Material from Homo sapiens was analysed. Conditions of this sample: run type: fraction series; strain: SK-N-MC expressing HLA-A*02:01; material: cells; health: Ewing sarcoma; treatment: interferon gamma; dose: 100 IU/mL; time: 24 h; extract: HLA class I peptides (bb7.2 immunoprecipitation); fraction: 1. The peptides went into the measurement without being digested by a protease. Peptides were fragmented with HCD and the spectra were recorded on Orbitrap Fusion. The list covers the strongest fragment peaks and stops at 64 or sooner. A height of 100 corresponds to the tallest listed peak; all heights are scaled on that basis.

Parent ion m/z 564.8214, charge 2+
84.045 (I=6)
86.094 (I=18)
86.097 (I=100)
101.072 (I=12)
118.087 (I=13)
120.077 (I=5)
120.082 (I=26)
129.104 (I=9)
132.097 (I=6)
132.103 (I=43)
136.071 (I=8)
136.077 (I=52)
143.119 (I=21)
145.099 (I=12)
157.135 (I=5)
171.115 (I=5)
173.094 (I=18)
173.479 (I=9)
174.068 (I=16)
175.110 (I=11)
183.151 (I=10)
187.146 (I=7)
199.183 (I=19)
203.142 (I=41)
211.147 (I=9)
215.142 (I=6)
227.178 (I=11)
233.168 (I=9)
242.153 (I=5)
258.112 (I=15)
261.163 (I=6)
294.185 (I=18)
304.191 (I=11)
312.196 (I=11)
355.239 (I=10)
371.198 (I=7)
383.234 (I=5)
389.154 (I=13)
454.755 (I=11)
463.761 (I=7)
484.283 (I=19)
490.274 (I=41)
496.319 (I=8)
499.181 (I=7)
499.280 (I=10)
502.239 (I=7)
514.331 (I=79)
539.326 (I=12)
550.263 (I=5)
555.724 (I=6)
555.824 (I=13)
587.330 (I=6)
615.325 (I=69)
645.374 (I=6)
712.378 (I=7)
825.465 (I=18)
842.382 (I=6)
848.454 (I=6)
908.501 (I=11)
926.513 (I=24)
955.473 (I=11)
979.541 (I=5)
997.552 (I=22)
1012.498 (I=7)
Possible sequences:
1) LLQEMPLTAL | 0.99
Modified residues: none
Theoretical neutral mass: 1127.6260 Da
Bond coverage: 8 of 9
Protein match: RNA-binding protein RO60 (RO60, P10155)
Precursor neutral mass: 1127.628 Da
Order not fixed by the main ion series: none
Fragment annotation: 86.097 L/I immonium; 514.331 y5; 615.325 b5; 132.103 y1; 203.142 y2; 926.513 b8; 997.552 b9; 484.283 b4; 199.183 a2; 173.094 internal TA; 294.185 internal PLT-H2O; 825.465 b7; 258.112 internal QE; 555.824 p-H2O^2; 389.154 internal QEM; 145.099 internal TA-CO; 101.072 Q immonium; 908.501 b8-H2O; 227.178 b2; 312.196 internal PLT; 304.191 y3; 355.239 b3; 183.151 internal PL-CO; 211.147 internal PL; 496.319 y5-H2O; 712.378 b6; 187.146 internal LT-CO; 502.239 internal LQEM; 371.198 internal LQE; 215.142 internal LT; 587.330 a5; 84.045 E-H2O immonium; 645.374 y6; 383.234 internal PLTA; 242.153 internal LQ; 979.541 b9-H2O
Apparently also in the isolation window: FLGYVDM[+15.9949]LGV, charge 2, m/z 565.28; its peaks: 118.087 y1; 175.110 y2; 261.163 b2; 550.263 y5; 842.382 b7; 955.473 b8; 1012.498 b9